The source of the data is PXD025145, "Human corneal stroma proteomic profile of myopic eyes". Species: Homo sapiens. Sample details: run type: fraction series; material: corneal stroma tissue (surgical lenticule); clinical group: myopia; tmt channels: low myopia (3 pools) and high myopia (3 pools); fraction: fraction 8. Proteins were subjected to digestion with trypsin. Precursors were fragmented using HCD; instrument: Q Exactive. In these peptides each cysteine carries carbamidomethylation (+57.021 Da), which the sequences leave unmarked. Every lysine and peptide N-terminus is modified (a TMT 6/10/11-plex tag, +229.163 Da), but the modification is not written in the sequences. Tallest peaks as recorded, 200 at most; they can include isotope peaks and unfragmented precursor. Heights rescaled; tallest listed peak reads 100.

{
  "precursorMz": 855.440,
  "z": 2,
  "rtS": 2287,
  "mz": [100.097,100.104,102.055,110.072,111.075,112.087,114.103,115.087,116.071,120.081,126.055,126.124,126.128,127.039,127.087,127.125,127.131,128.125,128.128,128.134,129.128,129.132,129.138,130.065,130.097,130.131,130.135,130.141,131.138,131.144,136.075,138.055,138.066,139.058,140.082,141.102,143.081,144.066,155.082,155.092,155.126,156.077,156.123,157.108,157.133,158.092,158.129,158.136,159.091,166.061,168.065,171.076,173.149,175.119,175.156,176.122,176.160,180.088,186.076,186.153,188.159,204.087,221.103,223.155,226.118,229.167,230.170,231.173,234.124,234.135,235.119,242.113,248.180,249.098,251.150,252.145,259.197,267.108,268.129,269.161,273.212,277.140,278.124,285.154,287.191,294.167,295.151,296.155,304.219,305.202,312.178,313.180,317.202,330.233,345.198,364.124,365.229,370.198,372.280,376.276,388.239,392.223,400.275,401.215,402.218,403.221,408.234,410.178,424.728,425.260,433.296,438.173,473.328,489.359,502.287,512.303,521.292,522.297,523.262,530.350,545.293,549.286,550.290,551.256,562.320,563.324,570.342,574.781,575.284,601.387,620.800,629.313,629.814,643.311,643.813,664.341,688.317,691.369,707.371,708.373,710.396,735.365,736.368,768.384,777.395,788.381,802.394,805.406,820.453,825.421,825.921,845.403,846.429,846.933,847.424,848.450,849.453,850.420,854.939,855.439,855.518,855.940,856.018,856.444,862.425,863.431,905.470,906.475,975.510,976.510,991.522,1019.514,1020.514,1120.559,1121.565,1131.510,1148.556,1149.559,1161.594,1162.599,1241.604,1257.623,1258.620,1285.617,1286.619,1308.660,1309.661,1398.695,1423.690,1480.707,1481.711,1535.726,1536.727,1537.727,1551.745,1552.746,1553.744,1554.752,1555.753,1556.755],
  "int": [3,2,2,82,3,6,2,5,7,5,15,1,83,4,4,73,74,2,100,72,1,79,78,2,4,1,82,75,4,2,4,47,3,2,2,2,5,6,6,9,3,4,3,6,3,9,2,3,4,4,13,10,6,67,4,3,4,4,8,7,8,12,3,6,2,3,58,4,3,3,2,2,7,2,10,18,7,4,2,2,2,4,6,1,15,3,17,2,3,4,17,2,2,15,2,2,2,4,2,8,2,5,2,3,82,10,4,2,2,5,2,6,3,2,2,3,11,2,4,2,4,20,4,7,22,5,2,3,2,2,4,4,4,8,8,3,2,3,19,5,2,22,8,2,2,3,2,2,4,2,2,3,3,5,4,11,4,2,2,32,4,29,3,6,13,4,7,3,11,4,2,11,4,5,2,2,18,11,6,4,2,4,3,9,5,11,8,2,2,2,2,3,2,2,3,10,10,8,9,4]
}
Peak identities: {"102.055": "immonium E", "110.072": "immonium H", "111.075": "immonium H iso1", "112.087": "immonium R-NH3", "120.081": "immonium F", "126.124": "tag reporter", "126.128": "tag reporter", "127.125": "tag reporter", "127.131": "tag reporter", "128.125": "tag reporter", "128.128": "tag reporter", "128.134": "tag reporter", "129.128": "tag reporter", "129.132": "tag reporter", "129.138": "tag reporter", "130.131": "tag reporter", "130.135": "tag reporter", "130.141": "tag reporter", "131.138": "tag reporter", "131.144": "tag reporter", "157.108": "y1-H2O", "158.092": "y1-NH3", "159.091": "immonium W", "175.119": "y1", "176.122": "y1 iso1", "223.155": "HI-CO internal", "230.170": "whole tag", "231.173": "whole tag iso1", "249.098": "EH-H2O internal", "251.150": "HI internal", "259.197": "a1", "267.108": "EH internal", "285.154": "LGN internal", "287.191": "b1", "294.167": "y2-H2O", "295.151": "y2-NH3", "296.155": "y2-NH3 iso1", "312.178": "y2", "313.180": "y2 iso1", "402.218": "b2", "403.221": "b2 iso1", "408.234": "y3-NH3", "425.260": "y3", "438.173": "GNEH internal", "521.292": "a3", "522.297": "a3 iso1", "545.293": "y4-NH3", "549.286": "b3", "550.290": "b3 iso1", "562.320": "y4", "563.324": "y4 iso1", "643.311": "b9++", "643.813": "b9++ iso1", "691.369": "y5", "707.371": "a4", "708.373": "a4 iso1", "735.365": "b4", "736.368": "b4 iso1", "768.384": "b11++", "788.381": "y6-NH3", "805.406": "y6", "820.453": "a5", "845.403": "y7-NH3", "846.429": "precursor-H2O++", "848.450": "b5", "849.453": "b5 iso1", "855.439": "precursor++", "855.940": "precursor++ iso1", "856.444": "precursor++ iso2", "862.425": "y7", "863.431": "y7 iso1", "905.470": "b6", "906.475": "b6 iso1", "975.510": "y8", "976.510": "y8 iso1", "991.522": "a7", "1019.514": "b7", "1020.514": "b7 iso1", "1120.559": "a8", "1121.565": "a8 iso1", "1148.556": "b8", "1149.559": "b8 iso1", "1161.594": "y9", "1162.599": "y9 iso1", "1257.623": "a9", "1258.620": "a9 iso1", "1285.617": "b9", "1286.619": "b9 iso1", "1308.660": "y10", "1309.661": "y10 iso1", "1398.695": "b10", "1423.690": "y11"}
Peptide call: GDFWLGNEHIHR
ID confidence: very strong
Alternatives: nothing close
Mods: only the fixed ones | Elemental formula: C75[13C]4H113N22[15N]O20 | Monoisotopic mass: 1708.8637 Da | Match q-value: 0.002 | Species: Homo sapiens | Measured neutral mass: 1708.865 Da | Order not shown by the fragments: none